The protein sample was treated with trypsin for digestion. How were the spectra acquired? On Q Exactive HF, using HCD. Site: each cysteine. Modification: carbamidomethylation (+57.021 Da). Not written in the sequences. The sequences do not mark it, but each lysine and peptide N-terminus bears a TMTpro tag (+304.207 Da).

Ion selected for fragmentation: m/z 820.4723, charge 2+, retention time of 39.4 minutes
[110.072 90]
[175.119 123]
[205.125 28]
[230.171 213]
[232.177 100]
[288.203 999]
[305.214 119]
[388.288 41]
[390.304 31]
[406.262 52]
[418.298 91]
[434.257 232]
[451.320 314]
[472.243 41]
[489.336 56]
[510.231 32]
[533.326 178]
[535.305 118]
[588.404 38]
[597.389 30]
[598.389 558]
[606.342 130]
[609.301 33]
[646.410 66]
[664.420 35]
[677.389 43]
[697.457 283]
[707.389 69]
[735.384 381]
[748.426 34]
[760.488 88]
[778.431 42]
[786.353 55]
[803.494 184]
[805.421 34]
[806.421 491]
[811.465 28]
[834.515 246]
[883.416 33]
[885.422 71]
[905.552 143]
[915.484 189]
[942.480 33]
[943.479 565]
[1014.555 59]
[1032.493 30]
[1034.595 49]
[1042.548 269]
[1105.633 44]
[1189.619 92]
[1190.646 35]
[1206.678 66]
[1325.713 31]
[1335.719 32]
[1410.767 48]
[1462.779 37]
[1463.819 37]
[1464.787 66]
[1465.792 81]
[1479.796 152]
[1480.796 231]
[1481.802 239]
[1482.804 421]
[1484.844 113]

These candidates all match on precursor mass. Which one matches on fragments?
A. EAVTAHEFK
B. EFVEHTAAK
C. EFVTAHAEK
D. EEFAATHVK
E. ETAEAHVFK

The answer is ETAEAHVFK, option E.

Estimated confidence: firm, 99%
Marked peaks:
451.320,y1
598.389,y2
697.457,y3
834.515,y4
905.552,y5
1034.595,y6
1105.633,y7
1206.678,y8
434.257,b1
535.305,b2
606.342,b3
735.384,b4
806.421,b5
943.479,b6
472.243,b6^2
1042.548,b7
1189.619,b8
406.262,a1
707.389,a4
778.431,a5
915.484,a6
1014.555,a7
811.465,precursor-H2O^2
110.072,imm(H)
305.214,intact tag